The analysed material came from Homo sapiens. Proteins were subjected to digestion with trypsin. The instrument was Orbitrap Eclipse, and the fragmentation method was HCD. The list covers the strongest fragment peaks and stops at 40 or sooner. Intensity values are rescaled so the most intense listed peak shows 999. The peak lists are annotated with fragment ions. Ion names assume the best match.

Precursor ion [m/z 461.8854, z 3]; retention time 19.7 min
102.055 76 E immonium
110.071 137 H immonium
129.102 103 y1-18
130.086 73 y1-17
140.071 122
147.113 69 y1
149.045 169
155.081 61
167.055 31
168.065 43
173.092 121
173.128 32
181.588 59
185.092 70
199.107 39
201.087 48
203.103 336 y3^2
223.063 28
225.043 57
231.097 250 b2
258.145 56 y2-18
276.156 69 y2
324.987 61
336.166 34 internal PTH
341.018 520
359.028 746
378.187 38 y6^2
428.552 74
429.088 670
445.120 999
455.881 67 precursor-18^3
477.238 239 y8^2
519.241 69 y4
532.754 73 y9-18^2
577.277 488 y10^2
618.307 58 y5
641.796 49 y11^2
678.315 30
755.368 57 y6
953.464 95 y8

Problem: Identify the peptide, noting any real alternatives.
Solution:
#1 TEAEPTHVNEEK - very high

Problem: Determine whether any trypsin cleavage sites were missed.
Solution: Missed sites: 0.

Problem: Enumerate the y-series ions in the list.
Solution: y1, y2, y3, y4, y5, y6, y8, y10 and y11.

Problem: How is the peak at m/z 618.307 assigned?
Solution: The ion at m/z 618.307 is y5, corresponding to the last 5 residues (VNEEK), charge 1+.

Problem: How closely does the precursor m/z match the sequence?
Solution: That is an error of +2.2 ppm, since the calculated m/z is 461.8844.